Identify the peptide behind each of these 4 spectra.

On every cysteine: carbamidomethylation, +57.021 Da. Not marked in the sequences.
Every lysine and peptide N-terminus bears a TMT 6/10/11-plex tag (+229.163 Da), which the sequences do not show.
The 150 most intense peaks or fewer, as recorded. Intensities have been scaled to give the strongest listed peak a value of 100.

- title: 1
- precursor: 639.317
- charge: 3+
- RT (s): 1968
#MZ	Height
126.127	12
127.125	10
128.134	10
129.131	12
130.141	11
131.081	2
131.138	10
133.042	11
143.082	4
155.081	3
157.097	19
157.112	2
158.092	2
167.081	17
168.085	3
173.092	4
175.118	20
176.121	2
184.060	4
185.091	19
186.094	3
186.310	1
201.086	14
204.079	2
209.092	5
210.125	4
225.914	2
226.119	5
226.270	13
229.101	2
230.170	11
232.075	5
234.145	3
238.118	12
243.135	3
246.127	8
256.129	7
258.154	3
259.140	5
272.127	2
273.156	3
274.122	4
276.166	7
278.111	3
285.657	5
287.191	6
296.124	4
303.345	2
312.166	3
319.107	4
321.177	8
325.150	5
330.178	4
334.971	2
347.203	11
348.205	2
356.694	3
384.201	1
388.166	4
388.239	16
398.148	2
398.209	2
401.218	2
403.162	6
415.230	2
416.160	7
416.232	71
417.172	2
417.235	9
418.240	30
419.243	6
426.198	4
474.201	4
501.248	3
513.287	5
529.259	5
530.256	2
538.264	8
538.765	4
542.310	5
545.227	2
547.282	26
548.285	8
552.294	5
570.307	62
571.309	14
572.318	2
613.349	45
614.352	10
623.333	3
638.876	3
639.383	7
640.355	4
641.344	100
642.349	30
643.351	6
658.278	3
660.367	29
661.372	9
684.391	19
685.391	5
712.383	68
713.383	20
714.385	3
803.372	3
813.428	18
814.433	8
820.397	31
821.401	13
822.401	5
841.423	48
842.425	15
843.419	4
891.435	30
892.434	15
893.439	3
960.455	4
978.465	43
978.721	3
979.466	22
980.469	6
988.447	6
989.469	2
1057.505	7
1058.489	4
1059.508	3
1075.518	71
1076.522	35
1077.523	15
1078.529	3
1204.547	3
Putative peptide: GEPGAAEPSACLEAATR
Match probability: 0.99
Chemical formula: C76[13C]4H131N22[15N]O29S | Neutral mass: 1914.929 Da
Peak identities: 126.127 -> tag reporter, 127.125 -> tag reporter, 128.134 -> tag reporter, 129.131 -> tag reporter, 130.141 -> tag reporter, 131.138 -> tag reporter, 133.042 -> imm. C(cam), 143.082 -> internal-AA, 155.081 -> internal-PG, 157.097 -> internal-PS-CO, 158.092 -> y1-NH3+, 167.081 -> internal-PS-H2O, 168.085 -> internal-PS-H2O isotope, 173.092 -> internal-AT, 175.118 -> y1+, 176.121 -> y1+ isotope, 185.091 -> internal-PS, 186.094 -> internal-PS isotope, 201.086 -> internal-AE, 204.079 -> internal-AC-CO, 226.119 -> internal-PGA, 230.170 -> whole tag, 232.075 -> internal-AC, 238.118 -> internal-PSA-H2O, 243.135 -> internal-LE, 246.127 -> internal-CL-CO, 256.129 -> internal-PSA, 258.154 -> y2-H2O+, 259.140 -> y2-NH3+, 274.122 -> internal-CL, 276.166 -> y2+, 287.191 -> b1+, 319.107 -> internal-SAC, 330.178 -> y3-NH3+, 347.203 -> y3+, 348.205 -> y3+ isotope, 388.239 -> a2+, 401.218 -> y4-NH3+, 403.162 -> internal-CLE, 416.160 -> internal-PSAC, 416.232 -> b2+, 417.235 -> b2+ isotope, 418.240 -> y4+, 419.243 -> y4+ isotope, 426.198 -> internal-PGAAE, 474.201 -> internal-ACLE, 513.287 -> b3+, 529.259 -> y10-H2O++, 530.256 -> y5-NH3+, 538.264 -> y10++, 538.765 -> y10++ isotope, 542.310 -> a4+, 547.282 -> y5+, 548.285 -> y5+ isotope, 552.294 -> b4-H2O+, 570.307 -> b4+, 571.309 -> b4+ isotope, 613.349 -> a5+, 614.352 -> a5+ isotope, 623.333 -> b5-H2O+, 641.344 -> b5+, 642.349 -> b5+ isotope, 643.351 -> b5+ 2nd isotope, 660.367 -> y6+, 661.372 -> y6+ isotope, 684.391 -> a6+, 685.391 -> a6+ isotope, 712.383 -> b6+, 713.383 -> b6+ isotope, 714.385 -> b6+ 2nd isotope, 803.372 -> y7-NH3+, 813.428 -> a7+, 814.433 -> a7+ isotope, 820.397 -> y7+, 821.401 -> y7+ isotope, 822.401 -> y7+ 2nd isotope, 841.423 -> b7+, 842.425 -> b7+ isotope, 891.435 -> y8+, 892.434 -> y8+ isotope, 893.439 -> y8+ 2nd isotope, 960.455 -> y9-H2O+, 978.465 -> y9+, 979.466 -> y9+ isotope, 980.469 -> y9+ 2nd isotope, 1057.505 -> y10-H2O+, 1058.489 -> y10-NH3+, 1075.518 -> y10+, 1076.522 -> y10+ isotope, 1077.523 -> y10+ 2nd isotope, 1078.529 -> y10+ 3rd isotope

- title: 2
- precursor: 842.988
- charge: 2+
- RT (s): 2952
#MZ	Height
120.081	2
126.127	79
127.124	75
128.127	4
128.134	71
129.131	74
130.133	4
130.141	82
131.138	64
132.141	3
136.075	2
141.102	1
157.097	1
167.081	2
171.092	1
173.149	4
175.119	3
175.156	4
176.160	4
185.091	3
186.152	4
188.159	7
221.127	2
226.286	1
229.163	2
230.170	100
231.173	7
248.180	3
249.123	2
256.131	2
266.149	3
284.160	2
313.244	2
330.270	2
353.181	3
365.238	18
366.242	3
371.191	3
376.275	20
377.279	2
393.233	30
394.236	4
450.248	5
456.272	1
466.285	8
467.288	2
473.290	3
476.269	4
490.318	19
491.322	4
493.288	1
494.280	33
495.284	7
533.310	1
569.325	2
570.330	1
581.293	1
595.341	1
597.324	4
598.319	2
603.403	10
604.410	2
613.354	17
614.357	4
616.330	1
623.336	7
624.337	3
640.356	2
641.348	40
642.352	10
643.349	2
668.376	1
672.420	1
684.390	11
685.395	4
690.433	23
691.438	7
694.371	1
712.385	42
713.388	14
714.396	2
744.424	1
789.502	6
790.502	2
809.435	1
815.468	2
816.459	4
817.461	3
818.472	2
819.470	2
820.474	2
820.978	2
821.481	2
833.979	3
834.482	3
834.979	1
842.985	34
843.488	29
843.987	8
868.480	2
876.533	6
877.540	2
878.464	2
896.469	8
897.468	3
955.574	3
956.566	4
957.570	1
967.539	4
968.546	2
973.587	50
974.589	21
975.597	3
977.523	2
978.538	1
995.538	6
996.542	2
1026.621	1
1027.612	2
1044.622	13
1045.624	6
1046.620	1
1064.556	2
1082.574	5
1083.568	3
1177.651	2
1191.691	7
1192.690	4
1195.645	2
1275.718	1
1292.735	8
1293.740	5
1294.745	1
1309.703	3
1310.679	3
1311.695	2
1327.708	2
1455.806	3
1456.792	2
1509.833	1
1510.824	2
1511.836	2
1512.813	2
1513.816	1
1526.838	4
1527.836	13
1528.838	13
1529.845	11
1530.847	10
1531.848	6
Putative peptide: YTFAPSVSLNK
Match probability: 0.99
Chemical formula: C73[13C]8H127N15[15N]2O21 | Neutral mass: 1683.961 Da
Peak identities: 120.081 -> imm. F, 126.127 -> tag reporter, 127.124 -> tag reporter, 128.127 -> tag reporter, 128.134 -> tag reporter, 129.131 -> tag reporter, 130.133 -> tag reporter, 130.141 -> tag reporter, 131.138 -> tag reporter, 132.141 -> tag reporter isotope, 136.075 -> imm. Y, 157.097 -> internal-PS-CO, 167.081 -> internal-PS-H2O, 185.091 -> internal-PS, 221.127 -> internal-TF-CO, 230.170 -> whole tag, 231.173 -> whole tag isotope, 249.123 -> internal-TF, 256.131 -> internal-APS, 266.149 -> internal-PSV-H2O, 284.160 -> internal-PSV, 365.238 -> a1+, 366.242 -> a1+ isotope, 371.191 -> internal-PSVS, 376.275 -> y1+, 377.279 -> y1+ isotope, 393.233 -> b1+, 394.236 -> b1+ isotope, 466.285 -> a2+, 467.288 -> a2+ isotope, 473.290 -> y2-NH3+, 476.269 -> b2-H2O+, 490.318 -> y2+, 491.322 -> y2+ isotope, 494.280 -> b2+, 495.284 -> b2+ isotope, 598.319 -> internal-PSVSLN, 603.403 -> y3+, 604.410 -> y3+ isotope, 613.354 -> a3+, 614.357 -> a3+ isotope, 623.336 -> b3-H2O+, 624.337 -> b3-H2O+ isotope, 641.348 -> b3+, 642.352 -> b3+ isotope, 643.349 -> b3+ 2nd isotope, 672.420 -> y4-H2O+, 684.390 -> a4+, 685.395 -> a4+ isotope, 690.433 -> y4+, 691.438 -> y4+ isotope, 694.371 -> b4-H2O+, 712.385 -> b4+, 713.388 -> b4+ isotope, 714.396 -> b4+ 2nd isotope, 789.502 -> y5+, 790.502 -> y5+ isotope, 809.435 -> b5+, 833.979 -> p-H2O++, 834.482 -> p-H2O++ isotope, 834.979 -> p-H2O++ 2nd isotope, 842.985 -> p++, 843.488 -> p++ isotope, 843.987 -> p++ 2nd isotope, 868.480 -> a6+, 876.533 -> y6+, 877.540 -> y6+ isotope, 878.464 -> b6-H2O+, 896.469 -> b6+, 897.468 -> b6+ isotope, 955.574 -> y7-H2O+, 956.566 -> y7-NH3+, 957.570 -> y7-NH3+ isotope, 967.539 -> a7+, 968.546 -> a7+ isotope, 973.587 -> y7+, 974.589 -> y7+ isotope, 975.597 -> y7+ 2nd isotope, 977.523 -> b7-H2O+, 995.538 -> b7+, 996.542 -> b7+ isotope, 1026.621 -> y8-H2O+, 1044.622 -> y8+, 1045.624 -> y8+ isotope, 1046.620 -> y8+ 2nd isotope, 1064.556 -> b8-H2O+, 1082.574 -> b8+, 1083.568 -> b8+ isotope, 1177.651 -> b9-H2O+, 1191.691 -> y9+, 1192.690 -> y9+ isotope, 1195.645 -> b9+, 1275.718 -> y10-NH3+, 1292.735 -> y10+, 1293.740 -> y10+ isotope, 1294.745 -> y10+ 2nd isotope, 1309.703 -> b10+

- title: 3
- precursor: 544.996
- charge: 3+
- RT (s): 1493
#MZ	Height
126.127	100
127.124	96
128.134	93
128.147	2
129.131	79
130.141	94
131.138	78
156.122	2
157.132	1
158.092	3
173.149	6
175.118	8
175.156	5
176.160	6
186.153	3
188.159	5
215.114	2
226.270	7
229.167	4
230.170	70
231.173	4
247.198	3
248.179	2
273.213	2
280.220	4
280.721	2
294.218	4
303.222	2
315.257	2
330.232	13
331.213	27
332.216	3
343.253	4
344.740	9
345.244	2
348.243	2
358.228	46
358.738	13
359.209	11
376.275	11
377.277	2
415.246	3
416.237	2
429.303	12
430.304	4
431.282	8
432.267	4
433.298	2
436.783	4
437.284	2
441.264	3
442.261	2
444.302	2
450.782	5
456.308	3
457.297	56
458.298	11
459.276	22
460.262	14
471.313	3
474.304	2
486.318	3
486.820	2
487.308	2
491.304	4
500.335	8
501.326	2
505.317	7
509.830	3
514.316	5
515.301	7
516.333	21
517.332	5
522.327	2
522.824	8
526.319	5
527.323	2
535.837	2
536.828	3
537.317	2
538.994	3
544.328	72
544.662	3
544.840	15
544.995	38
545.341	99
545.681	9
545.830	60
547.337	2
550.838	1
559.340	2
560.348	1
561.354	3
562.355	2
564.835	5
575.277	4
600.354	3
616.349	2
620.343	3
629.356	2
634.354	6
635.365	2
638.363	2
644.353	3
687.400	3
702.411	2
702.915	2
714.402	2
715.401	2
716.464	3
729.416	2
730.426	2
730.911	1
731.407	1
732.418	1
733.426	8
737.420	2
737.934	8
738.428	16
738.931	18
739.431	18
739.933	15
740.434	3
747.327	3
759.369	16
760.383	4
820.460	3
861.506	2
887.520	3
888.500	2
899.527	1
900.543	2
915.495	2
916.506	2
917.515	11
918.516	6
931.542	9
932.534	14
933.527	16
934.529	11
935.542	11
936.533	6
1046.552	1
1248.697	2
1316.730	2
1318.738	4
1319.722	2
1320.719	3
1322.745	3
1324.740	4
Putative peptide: KEPSVEEK
Match probability: 0.90
Chemical formula: C64[13C]12H128N13[15N]3O22 | Neutral mass: 1631.966 Da
Peak identities: 126.127 -> tag reporter, 127.124 -> tag reporter, 128.134 -> tag reporter, 129.131 -> tag reporter, 130.141 -> tag reporter, 131.138 -> tag reporter, 230.170 -> whole tag, 231.173 -> whole tag isotope, 294.218 -> b1++, 358.738 -> b2++, 376.275 -> y1+, 377.277 -> y1+ isotope, 450.782 -> b4++, 487.308 -> y2-H2O+, 491.304 -> b5-H2O++, 505.317 -> y2+, 538.994 -> p-H2O+++, 544.995 -> p+++, 564.835 -> b6++, 616.349 -> y3-H2O+, 629.356 -> b7++, 634.354 -> y3+, 716.464 -> b2+, 733.426 -> y4+, 820.460 -> y5+, 900.543 -> b4+, 917.515 -> y6+, 918.516 -> y6+ isotope, 1046.552 -> y7+

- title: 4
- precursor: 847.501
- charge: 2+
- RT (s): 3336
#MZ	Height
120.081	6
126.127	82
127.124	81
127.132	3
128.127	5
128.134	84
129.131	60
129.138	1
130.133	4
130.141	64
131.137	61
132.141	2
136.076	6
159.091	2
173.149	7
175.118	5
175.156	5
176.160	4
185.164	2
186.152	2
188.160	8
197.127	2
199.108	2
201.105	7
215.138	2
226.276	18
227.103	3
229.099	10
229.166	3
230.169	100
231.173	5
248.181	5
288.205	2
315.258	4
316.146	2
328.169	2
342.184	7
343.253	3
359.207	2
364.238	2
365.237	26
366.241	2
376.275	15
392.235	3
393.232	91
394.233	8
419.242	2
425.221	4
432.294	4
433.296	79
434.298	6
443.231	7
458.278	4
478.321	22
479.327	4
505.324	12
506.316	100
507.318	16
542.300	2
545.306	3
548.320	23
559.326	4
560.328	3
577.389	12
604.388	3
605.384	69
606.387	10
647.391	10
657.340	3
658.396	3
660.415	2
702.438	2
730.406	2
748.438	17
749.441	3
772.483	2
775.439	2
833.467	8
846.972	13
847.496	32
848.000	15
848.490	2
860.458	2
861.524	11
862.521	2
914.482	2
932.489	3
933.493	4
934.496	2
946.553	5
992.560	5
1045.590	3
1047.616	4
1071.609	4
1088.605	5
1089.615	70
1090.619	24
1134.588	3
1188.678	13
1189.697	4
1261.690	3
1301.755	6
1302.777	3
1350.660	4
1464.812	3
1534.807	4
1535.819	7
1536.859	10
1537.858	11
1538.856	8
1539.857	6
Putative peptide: YIVPMLTVDGK
Match probability: 0.99
Chemical formula: C73[13C]8H134N14[15N]2O20S | Neutral mass: 1692.987 Da
Peak identities: 126.127 -> tag reporter, 127.124 -> tag reporter, 127.132 -> tag reporter, 128.127 -> tag reporter, 128.134 -> tag reporter, 129.131 -> tag reporter, 129.138 -> tag reporter, 130.133 -> tag reporter, 130.141 -> tag reporter, 131.137 -> tag reporter, 132.141 -> tag reporter isotope, 136.076 -> imm. Y, 197.127 -> internal-VP, 201.105 -> internal-PM-CO, 215.138 -> internal-LT, 229.099 -> internal-PM, 230.169 -> whole tag, 231.173 -> whole tag isotope, 316.146 -> internal-TVD, 328.169 -> internal-VPM, 342.184 -> internal-PML, 365.237 -> a1+, 366.241 -> a1+ isotope, 376.275 -> y1+, 393.232 -> b1+, 394.233 -> b1+ isotope, 433.296 -> y2+, 434.298 -> y2+ isotope, 443.231 -> internal-PMLT, 478.321 -> a2+, 479.327 -> a2+ isotope, 506.316 -> b2+, 507.318 -> b2+ isotope, 542.300 -> internal-PMLTV, 545.306 -> y8++, 548.320 -> y3+, 577.389 -> a3+, 605.384 -> b3+, 606.387 -> b3+ isotope, 647.391 -> y4+, 702.438 -> b4+, 748.438 -> y5+, 749.441 -> y5+ isotope, 833.467 -> b5+, 847.496 -> p++, 848.000 -> p++ isotope, 861.524 -> y6+, 862.521 -> y6+ isotope, 946.553 -> b6+, 992.560 -> y7+, 1047.616 -> b7+, 1071.609 -> y8-H2O+, 1089.615 -> y8+, 1090.619 -> y8+ isotope, 1188.678 -> y9+, 1261.690 -> b9+, 1301.755 -> y10+

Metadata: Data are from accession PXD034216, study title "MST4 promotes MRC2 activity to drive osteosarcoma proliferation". Source organism: Homo sapiens. Recorded for this sample: strain: SaOS-2; material: osteosarcoma cells; tmt mix: MST4 overexpression and empty vector control, three replicates each. Protein cleavage by trypsin. Acquired on Orbitrap Fusion with HCD.